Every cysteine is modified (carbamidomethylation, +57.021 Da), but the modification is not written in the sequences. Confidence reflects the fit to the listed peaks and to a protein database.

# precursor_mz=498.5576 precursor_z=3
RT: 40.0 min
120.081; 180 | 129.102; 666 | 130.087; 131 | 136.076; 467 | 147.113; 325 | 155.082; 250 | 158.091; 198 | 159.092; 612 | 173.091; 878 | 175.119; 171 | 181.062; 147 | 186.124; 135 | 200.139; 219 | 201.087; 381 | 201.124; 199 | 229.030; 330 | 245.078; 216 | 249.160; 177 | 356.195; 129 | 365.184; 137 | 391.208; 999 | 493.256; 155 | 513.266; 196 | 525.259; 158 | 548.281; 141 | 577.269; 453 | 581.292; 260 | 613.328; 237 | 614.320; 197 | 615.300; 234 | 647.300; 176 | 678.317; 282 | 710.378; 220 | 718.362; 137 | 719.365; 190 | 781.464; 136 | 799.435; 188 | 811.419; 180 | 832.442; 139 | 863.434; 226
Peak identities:
| m/z | ion |
|---|---|
| 173.091 | a2 |
| 129.102 | y1-H2O |
| 159.092 | imm(W) |
| 577.269 | y5 |
| 201.087 | b2 |
| 147.113 | y1 |
| 678.317 | y6 |
| 615.300 | y11-CH4SO++ |
| 863.434 | y8 |
| 614.320 | y6-CH4SO |
| 513.266 | y5-CH4SO |
| 799.435 | y8-CH4SO |
| 647.300 | y11++ |
| 525.259 | y9++ |
| 365.184 | y3 |
| 130.087 | y1-NH3 |
Ranked matches:
1. AEDEWGKTPDAM(+15.99)K [98%]
Modified residues: oxidation on M12; Chemical formula: C63H96N16O24S; Monoisotopic mass: 1492.6504 Da; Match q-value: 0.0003; Peptide ends: one end was not made by the enzyme; Order not fixed by the main ion series: A1-E2, D3-E4, G6-K7, P9-D10, A11-M12

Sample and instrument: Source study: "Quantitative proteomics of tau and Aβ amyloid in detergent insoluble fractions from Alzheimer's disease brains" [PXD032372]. Species: Homo sapiens. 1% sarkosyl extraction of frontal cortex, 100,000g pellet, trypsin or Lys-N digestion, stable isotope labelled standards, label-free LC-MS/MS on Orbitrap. Recorded for this sample: material: frontal cortex; clinical group: Alzheimer's disease. The enzyme used for digestion was trypsin. Spectra were acquired by HCD fragmentation; the instrument was Orbitrap Eclipse.